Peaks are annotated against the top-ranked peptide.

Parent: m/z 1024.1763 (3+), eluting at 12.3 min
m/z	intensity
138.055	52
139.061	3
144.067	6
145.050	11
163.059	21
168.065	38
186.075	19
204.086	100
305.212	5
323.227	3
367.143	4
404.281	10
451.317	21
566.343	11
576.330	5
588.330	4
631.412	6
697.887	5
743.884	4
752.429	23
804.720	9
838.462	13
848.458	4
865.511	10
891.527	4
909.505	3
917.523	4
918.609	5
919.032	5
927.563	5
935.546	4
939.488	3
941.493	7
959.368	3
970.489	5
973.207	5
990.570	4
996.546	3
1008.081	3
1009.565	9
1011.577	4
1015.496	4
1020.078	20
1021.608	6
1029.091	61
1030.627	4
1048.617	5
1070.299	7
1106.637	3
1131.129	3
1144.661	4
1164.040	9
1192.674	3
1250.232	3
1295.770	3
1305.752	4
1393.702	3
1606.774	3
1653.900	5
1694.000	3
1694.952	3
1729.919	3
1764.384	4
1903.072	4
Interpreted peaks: 451.32 y1; 566.34 y2; 752.43 y3; 865.51 y4; 1009.57 y6; 404.28 b1; 631.41 b3; 138.06 oxonium HexNAc fragment; 144.07 oxonium HexNAc fragment; 168.07 oxonium HexNAc-2H2O; 186.08 oxonium HexNAc-H2O; 204.09 oxonium HexNAc; 927.56 Y0 2+; 1029.09 Y1 2+; 305.21 whole tag
Sequences that fit:
1. (tmtpro)-VN(HexNAc2Hex5)LTLGSIWDK(tmtpro) [very likely]
Calculated monoisotopic mass: 3069.5136 Da
Precursor error: -2.1 ppm
Share of listed intensity explained: 59%
Bonds covered: 7 of 10
From protein: Isoform 2 of Neutral alpha-glucosidase AB (GANAB, Q14697-2)
Position in protein: 192-202
Taxon: Homo sapiens
Observed mass: 3069.507 Da

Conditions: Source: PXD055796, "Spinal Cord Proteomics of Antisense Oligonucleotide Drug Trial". Derived from Homo sapiens. Recorded for this sample: run type: fraction series; material: spinal cord tissue; extract: high-pH reversed-phase peptide fraction; fraction: 23. Enzymatic digestion was performed using trypsin. Instrument: Orbitrap Astral, HCD.